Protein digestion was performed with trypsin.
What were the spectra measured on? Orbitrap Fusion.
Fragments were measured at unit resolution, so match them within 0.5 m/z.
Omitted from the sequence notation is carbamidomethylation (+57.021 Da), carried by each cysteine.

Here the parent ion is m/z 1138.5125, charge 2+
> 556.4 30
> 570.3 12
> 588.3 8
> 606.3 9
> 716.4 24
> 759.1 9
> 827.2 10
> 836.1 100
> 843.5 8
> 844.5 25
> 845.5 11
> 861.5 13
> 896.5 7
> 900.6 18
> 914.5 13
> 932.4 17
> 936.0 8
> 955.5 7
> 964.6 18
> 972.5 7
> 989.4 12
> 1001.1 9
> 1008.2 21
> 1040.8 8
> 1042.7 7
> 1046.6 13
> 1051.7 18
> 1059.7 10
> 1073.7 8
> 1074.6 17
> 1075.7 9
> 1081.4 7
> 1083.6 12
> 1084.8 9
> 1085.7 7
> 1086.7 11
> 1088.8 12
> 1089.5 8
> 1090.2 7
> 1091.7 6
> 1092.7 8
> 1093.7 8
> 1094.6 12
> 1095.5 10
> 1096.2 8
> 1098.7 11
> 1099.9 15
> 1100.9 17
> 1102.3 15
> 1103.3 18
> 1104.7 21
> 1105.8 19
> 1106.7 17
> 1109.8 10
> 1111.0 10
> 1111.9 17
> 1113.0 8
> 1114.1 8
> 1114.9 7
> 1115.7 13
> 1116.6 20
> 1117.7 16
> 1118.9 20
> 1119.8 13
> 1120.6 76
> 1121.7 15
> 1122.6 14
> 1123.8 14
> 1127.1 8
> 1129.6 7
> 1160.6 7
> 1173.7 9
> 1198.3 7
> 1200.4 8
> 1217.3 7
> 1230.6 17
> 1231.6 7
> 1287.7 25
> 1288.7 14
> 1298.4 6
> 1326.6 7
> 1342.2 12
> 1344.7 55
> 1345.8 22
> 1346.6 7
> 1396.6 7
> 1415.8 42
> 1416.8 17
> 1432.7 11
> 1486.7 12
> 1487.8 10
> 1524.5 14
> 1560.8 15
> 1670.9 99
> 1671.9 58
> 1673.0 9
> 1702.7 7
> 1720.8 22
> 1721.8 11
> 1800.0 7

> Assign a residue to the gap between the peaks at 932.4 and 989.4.
Subtraction gives 57.0, which matches the residue mass of glycine (G) (57.0).

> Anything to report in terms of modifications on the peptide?
Nope.

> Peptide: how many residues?
Peptide length = 27 residues.

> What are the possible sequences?
#1 SSSSGAEPSAAGGGGGSQGACPALGAK, probability 0.99

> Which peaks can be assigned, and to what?
556.4,y6
588.3,b7-H2O
606.3,b7
716.4,y7
836.1,y20++
843.5,b10-H2O
844.5,y9
845.5,y9 isotope
861.5,b10
900.6,y21++
914.5,b11-H2O
932.4,b11
936.0,y22++
964.6,y23++
989.4,b12
1008.2,y24++
1046.6,b13
1051.7,y25++
1059.7,y11
1098.7,y12-H2O
1116.6,y12
1117.7,y12 isotope
1129.6,precursor-H2O++
1160.6,b15
1173.7,y13
1230.6,y14
1231.6,y14 isotope
1287.7,y15
1288.7,y15 isotope
1344.7,y16
1345.8,y16 isotope
1415.8,y17
1416.8,y17 isotope
1432.7,b18
1486.7,y18
1487.8,y18 isotope
1560.8,b20
1670.9,y20
1671.9,y20 isotope
1702.7,b21-H2O
1720.8,b21
1721.8,b21 isotope
1800.0,y21

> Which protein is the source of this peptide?
Reticulon (RTN3, A0A9L0SDJ3), residues 15 to 41.

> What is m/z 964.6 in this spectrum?
m/z 964.6 is due to y23++, that is, the last 23 residues (GAEPSAAGGGGGSQGACPALGAK), charge 2+.